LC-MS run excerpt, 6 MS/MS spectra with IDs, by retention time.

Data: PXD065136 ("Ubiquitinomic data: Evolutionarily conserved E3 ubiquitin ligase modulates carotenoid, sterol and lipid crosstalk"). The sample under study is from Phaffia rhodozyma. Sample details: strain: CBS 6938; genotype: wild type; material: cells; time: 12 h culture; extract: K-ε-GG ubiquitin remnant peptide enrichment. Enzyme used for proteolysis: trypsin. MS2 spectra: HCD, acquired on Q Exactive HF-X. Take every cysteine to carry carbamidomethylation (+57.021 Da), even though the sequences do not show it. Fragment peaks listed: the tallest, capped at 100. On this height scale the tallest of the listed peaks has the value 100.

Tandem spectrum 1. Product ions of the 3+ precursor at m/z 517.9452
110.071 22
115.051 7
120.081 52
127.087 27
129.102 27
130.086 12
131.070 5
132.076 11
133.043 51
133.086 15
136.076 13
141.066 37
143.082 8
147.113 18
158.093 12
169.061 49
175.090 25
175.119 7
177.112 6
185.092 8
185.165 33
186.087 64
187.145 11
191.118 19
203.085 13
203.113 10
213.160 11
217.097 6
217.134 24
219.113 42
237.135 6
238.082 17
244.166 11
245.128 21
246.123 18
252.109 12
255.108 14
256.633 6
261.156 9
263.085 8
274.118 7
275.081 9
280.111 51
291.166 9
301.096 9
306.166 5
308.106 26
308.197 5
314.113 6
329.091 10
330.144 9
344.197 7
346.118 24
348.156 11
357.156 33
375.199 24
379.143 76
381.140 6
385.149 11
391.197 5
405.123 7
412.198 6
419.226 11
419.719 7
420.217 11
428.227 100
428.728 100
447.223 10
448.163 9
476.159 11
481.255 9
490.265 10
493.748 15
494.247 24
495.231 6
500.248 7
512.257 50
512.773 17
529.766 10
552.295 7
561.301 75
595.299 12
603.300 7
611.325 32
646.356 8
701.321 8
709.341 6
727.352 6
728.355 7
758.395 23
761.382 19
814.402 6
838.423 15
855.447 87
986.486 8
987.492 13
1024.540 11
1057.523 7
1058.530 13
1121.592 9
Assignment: VLSMPPIINSEHSK
How sure: 0.90
Matched intensity: 14%
Bond coverage: 7 of 13
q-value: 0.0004
Source protein: Phenylalanine--tRNA ligase beta subunit (A0A0F7SK82)
Taxon: Phaffia rhodozyma
Peak identities: 147.113 = y1, 500.248 = y4, 701.321 = y6, 814.402 = y7, 1024.540 = y9, 512.773 = y9^2+, 1121.592 = y10, 561.301 = y10^2+, 213.160 = b2, 129.102 = y1-H2O, 130.086 = y1-NH3, 552.295 = y10-H2O^2+, 185.165 = a2, 110.071 = imm H
Likely also present: ANCFAMPFVHNNK, charge 3, m/z 517.24; its peaks: 186.087 = b2, 261.156 = y2, 346.118 = b3, 375.199 = y3, 512.257 = y4, 611.325 = y5, 758.395 = y6, 855.447 = y7, 986.486 = y8, 1057.523 = y9

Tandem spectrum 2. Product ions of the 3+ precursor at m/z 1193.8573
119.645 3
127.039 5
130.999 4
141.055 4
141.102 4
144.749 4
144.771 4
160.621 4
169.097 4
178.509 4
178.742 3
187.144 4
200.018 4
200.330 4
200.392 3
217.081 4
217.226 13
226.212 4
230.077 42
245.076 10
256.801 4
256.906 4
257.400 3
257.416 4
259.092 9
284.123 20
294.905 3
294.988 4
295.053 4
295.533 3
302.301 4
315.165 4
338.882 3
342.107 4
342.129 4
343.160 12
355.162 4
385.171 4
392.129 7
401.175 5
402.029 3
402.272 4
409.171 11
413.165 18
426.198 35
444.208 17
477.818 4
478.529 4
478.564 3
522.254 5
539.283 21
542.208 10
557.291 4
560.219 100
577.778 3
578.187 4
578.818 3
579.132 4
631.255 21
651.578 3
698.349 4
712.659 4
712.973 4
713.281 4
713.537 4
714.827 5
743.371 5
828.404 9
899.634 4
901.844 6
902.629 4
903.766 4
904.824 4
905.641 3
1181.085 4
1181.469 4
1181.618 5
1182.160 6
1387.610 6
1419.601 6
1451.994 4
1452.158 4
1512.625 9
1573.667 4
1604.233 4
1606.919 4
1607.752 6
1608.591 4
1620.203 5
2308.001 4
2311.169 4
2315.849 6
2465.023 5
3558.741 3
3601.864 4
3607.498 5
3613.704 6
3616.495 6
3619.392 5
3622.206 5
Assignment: DNLTLWTSDM(+15.99)QENEAK(+114.04)GEPTKEETAAPADEE
How sure: 0.85
Matched intensity: 51%
Bond coverage: 9 of 30
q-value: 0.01
Source protein: 14-3-3 protein (A0A0F7STT2)
Taxon: Phaffia rhodozyma
Peak identities: 392.129 = y3, 560.219 = y5, 631.255 = y6, 1387.610 = y13, 230.077 = b2, 343.160 = b3, 444.208 = b4, 557.291 = b5, 743.371 = b6, 259.092 = y2-H2O, 542.208 = y5-H2O, 426.198 = b4-H2O, 539.283 = b5-H2O, 315.165 = a3, 141.102 = internal-AP-CO, 169.097 = internal-AP, 217.081 = internal-DE-CO, 245.076 = internal-DE, 284.123 = internal-GEP, 355.162 = internal-APAD, 385.171 = internal-GEPT, 413.165 = internal-PADE

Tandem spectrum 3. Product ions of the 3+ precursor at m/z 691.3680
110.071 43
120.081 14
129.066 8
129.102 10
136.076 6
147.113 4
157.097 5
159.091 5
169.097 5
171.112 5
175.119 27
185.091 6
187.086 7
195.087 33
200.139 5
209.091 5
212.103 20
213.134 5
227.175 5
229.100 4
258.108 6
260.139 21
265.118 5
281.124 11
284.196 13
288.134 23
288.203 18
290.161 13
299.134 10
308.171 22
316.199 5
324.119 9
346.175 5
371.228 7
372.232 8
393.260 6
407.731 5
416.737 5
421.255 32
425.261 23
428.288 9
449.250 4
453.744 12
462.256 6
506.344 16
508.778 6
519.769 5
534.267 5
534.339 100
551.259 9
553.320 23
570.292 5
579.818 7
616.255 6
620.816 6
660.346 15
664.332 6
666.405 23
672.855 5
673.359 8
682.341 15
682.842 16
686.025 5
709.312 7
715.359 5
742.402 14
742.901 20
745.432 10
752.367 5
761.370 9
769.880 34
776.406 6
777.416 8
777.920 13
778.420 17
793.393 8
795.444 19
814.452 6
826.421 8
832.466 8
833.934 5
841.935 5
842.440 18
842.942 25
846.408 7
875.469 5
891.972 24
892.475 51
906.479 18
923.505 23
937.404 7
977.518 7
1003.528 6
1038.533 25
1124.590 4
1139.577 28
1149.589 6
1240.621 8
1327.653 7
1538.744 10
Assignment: HGLLLPNSTTDQELQHLR
How sure: 0.99
Matched intensity: 60%
Bond coverage: 16 of 17
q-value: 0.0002
Source protein: Eukaryotic translation initiation factor 6 (TIF6, A0A0F7SWB0)
Taxon: Phaffia rhodozyma
Peak identities: 175.119 = y1, 288.203 = y2, 425.261 = y3, 213.134 = y3^2+, 553.320 = y4, 666.405 = y5, 795.444 = y6, 923.505 = y7, 462.256 = y7^2+, 1038.533 = y8, 519.769 = y8^2+, 1139.577 = y9, 570.292 = y9^2+, 1240.621 = y10, 620.816 = y10^2+, 1327.653 = y11, 664.332 = y11^2+, 1538.744 = y13, 769.880 = y13^2+, 826.421 = y14^2+, 195.087 = b2, 308.171 = b3, 421.255 = b4, 534.339 = b5, 316.199 = b6^2+, 745.432 = b7, 832.466 = b8, 416.737 = b8^2+, 1149.589 = b11, 778.420 = y6-NH3, 906.479 = y7-NH3, 453.744 = y7-NH3^2+, 761.370 = y13-NH3^2+, 290.161 = b3-H2O, 814.452 = b8-H2O, 407.731 = b8-H2O^2+, 508.778 = b10-H2O^2+, 393.260 = a4, 506.344 = a5, 171.112 = internal-GL, 212.103 = internal-PN, 227.175 = internal-LL, 258.108 = internal-QE, 281.124 = internal-PNS-H2O, 284.196 = internal-GLL, 299.134 = internal-PNS, 616.255 = internal-PNSTTD, 110.071 = imm H

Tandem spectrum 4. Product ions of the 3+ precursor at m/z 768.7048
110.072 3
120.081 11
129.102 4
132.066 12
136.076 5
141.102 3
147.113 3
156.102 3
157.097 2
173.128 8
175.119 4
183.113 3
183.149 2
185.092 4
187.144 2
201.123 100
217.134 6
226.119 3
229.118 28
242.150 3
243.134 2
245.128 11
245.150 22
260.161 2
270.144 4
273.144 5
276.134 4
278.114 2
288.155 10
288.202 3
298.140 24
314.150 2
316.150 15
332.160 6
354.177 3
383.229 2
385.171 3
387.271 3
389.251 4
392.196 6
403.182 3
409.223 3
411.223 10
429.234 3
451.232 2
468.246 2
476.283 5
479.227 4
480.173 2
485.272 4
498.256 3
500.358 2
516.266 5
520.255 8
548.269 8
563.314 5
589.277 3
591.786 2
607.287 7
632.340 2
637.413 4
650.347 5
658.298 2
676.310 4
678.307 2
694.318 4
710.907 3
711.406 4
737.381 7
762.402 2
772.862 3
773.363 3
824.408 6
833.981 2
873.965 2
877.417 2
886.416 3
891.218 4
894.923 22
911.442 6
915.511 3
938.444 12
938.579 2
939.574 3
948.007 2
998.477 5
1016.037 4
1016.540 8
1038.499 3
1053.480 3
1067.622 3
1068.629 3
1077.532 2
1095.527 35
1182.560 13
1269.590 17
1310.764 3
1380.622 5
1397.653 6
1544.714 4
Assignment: DISLSPFFQSSPSSSSSSSK(+114.04)K
How sure: 0.99
Matched intensity: 71%
Bond coverage: 18 of 20
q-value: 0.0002
Source protein: Phosphatidate phosphatase APP1 catalytic domain-containing protein (A0A0F7SG16)
Taxon: Phaffia rhodozyma
Peak identities: 147.113 = y1, 389.251 = y2, 476.283 = y3, 563.314 = y4, 650.347 = y5, 737.381 = y6, 824.408 = y7, 911.442 = y8, 998.477 = y9, 1095.527 = y10, 548.269 = y10^2+, 1182.560 = y11, 591.786 = y11^2+, 1269.590 = y12, 1397.653 = y13, 1544.714 = y14, 772.862 = y14^2+, 894.923 = y16^2+, 938.444 = y17^2+, 1038.499 = y19^2+, 229.118 = b2, 316.150 = b3, 429.234 = b4, 516.266 = b5, 129.102 = y1-H2O, 632.340 = y5-H2O, 1380.622 = y13-NH3, 886.416 = y16-NH3^2+, 298.140 = b3-H2O, 411.223 = b4-H2O, 498.256 = b5-H2O, 201.123 = a2, 288.155 = a3, 157.097 = internal-SP-CO, 185.092 = internal-SP, 217.134 = internal-PF-CO, 245.128 = internal-PF, 276.134 = internal-FQ, 314.150 = internal-SPF-H2O, 332.160 = internal-SPF, 392.196 = internal-PFF, 479.227 = internal-SPFF, 520.255 = internal-PFFQ, 607.287 = internal-PFFQS, 694.318 = internal-PFFQSS, 120.081 = imm F, 773.363 = y14^2+ isotope

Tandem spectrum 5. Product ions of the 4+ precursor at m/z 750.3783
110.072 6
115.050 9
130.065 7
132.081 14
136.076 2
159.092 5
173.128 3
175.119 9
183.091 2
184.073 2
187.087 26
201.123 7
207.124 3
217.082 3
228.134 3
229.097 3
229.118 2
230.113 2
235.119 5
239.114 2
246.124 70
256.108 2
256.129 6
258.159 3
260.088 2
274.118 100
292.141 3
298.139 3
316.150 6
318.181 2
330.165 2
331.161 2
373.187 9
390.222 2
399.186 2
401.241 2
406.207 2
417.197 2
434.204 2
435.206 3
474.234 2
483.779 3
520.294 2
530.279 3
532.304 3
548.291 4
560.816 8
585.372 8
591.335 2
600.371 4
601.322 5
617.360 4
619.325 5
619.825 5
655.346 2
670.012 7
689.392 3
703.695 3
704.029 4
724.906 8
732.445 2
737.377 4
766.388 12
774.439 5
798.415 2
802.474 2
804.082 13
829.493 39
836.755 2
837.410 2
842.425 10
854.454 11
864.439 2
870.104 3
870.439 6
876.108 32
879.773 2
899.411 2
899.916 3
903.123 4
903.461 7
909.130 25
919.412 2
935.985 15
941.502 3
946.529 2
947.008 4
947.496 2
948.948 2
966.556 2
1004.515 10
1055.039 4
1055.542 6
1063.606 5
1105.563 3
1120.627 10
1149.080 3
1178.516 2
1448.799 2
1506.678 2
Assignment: SWVTDLSTTHYCVGSAIGPHPFPTIVR
How sure: 0.99
Matched intensity: 73%
Bond coverage: 20 of 26
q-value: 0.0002
Source protein: Tryptophan synthase (A0A0F7SQ36)
Taxon: Phaffia rhodozyma
Peak identities: 175.119 = y1, 585.372 = y5, 732.445 = y6, 829.493 = y7, 966.556 = y8, 483.779 = y8^2+, 1063.606 = y9, 532.304 = y9^2+, 1120.627 = y10, 560.816 = y10^2+, 617.360 = y11^2+, 1448.799 = y14, 724.906 = y14^2+, 774.439 = y15^2+, 854.454 = y16^2+, 935.985 = y17^2+, 1004.515 = y18^2+, 670.012 = y18^3+, 1055.039 = y19^2+, 703.695 = y19^3+, 1105.563 = y20^2+, 737.377 = y20^3+, 1149.080 = y21^2+, 766.388 = y21^3+, 804.082 = y22^3+, 842.425 = y23^3+, 876.108 = y24^3+, 909.130 = y25^3+, 274.118 = b2, 373.187 = b3, 474.234 = b4, 256.108 = b2-H2O, 246.124 = a2, 173.128 = internal-VT-CO, 201.123 = internal-VT, 207.124 = internal-PH-CO, 217.082 = internal-TD, 229.118 = internal-DL, 235.119 = internal-PH, 239.114 = internal-TH, 292.141 = internal-GPH, 298.139 = internal-VTD-H2O, 316.150 = internal-VTD, 330.165 = internal-TDL, 417.197 = internal-TDLS, 110.072 = imm H, 136.076 = imm Y, 159.092 = imm W, 704.029 = y19^3+ isotope, 1055.542 = y19^2+ isotope

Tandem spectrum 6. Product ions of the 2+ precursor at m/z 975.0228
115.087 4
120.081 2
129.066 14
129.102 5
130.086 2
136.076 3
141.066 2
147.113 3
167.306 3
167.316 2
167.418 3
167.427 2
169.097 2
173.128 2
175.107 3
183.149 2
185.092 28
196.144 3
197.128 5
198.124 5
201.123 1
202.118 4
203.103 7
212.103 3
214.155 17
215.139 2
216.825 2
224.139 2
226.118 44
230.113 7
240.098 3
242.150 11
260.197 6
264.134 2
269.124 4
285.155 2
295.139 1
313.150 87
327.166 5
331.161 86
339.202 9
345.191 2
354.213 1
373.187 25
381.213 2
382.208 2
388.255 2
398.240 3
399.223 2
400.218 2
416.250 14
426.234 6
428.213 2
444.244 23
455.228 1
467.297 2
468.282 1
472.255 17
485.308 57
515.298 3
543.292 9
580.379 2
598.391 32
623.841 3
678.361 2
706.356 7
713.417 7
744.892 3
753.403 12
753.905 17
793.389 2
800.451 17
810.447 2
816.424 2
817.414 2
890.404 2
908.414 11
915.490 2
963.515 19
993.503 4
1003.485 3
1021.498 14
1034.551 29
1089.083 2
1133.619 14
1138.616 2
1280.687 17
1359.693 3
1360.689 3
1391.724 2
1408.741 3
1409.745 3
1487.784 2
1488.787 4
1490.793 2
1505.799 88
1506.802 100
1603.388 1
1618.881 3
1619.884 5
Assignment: TTQIPQFVAYSDLPQLK
How sure: 0.99
Matched intensity: 85%
Bond coverage: 15 of 16
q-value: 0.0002
Source protein: RNA helicase (A0A0F7SK63)
Taxon: Phaffia rhodozyma
Peak identities: 147.113 = y1, 260.197 = y2, 388.255 = y3, 485.308 = y4, 598.391 = y5, 713.417 = y6, 800.451 = y7, 963.515 = y8, 1034.551 = y9, 1133.619 = y10, 1280.687 = y11, 1408.741 = y12, 1505.799 = y13, 753.403 = y13^2+, 1618.881 = y14, 203.103 = b2, 331.161 = b3, 444.244 = b4, 816.424 = b7, 915.490 = b8, 129.102 = y1-H2O, 130.086 = y1-NH3, 467.297 = y4-H2O, 468.282 = y4-NH3, 1391.724 = y12-NH3, 1487.784 = y13-H2O, 744.892 = y13-NH3^2+, 185.092 = b2-H2O, 313.150 = b3-H2O, 426.234 = b4-H2O, 175.107 = a2, 416.250 = a4, 198.124 = internal-PQ-CO, 202.118 = internal-TQ-CO, 212.103 = internal-TQ-H2O, 214.155 = internal-QI-CO, 226.118 = internal-PQ, 230.113 = internal-TQ, 242.150 = internal-QI, 339.202 = internal-QIP, 373.187 = internal-PQF, 472.255 = internal-PQFV, 543.292 = internal-PQFVA, 706.356 = internal-PQFVAY, 120.081 = imm F, 136.076 = imm Y, 753.905 = y13^2+ isotope, 1409.745 = y12 isotope, 1506.802 = y13 isotope, 1619.884 = y14 isotope